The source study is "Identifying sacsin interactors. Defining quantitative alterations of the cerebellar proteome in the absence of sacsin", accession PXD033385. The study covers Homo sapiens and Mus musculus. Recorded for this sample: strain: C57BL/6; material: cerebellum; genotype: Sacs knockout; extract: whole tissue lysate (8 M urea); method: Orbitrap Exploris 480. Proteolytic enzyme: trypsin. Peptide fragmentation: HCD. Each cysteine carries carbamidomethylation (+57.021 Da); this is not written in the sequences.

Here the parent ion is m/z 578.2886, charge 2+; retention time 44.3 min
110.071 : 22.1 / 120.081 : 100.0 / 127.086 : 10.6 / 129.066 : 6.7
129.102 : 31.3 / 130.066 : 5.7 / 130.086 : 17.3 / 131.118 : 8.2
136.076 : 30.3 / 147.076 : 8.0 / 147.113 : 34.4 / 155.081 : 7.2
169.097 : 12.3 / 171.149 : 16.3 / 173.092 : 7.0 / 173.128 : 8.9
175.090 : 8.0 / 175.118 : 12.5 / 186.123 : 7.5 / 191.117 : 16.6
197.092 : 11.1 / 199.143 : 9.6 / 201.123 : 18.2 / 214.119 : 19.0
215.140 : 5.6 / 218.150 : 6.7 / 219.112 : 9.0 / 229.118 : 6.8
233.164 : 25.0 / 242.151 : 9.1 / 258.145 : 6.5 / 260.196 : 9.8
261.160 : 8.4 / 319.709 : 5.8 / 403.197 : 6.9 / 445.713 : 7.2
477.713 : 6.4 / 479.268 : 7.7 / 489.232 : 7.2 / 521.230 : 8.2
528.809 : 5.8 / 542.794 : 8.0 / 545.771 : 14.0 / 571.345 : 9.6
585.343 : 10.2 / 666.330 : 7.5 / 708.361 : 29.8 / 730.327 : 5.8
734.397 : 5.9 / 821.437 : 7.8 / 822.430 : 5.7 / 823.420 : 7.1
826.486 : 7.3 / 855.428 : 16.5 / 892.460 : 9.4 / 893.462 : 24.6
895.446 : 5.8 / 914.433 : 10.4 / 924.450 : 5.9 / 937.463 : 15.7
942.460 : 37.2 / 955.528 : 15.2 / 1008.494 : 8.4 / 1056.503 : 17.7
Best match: VNSFMSTLEK
How sure: 99%
Molecular formula: C50H82N12O17S; Bonds covered: 5 of 9; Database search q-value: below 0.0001; Species: Mus musculus; Precursor neutral mass: 1154.563 Da
Peaks accounted for:
120.081	immonium F
129.102	y1-18
130.086	y1-17
147.113	y1
186.123	a2
197.092	b2-17
214.119	b2
258.145	y2-18
708.361	y6
855.428	y7
924.450	y8-18
942.460	y8
1056.503	y9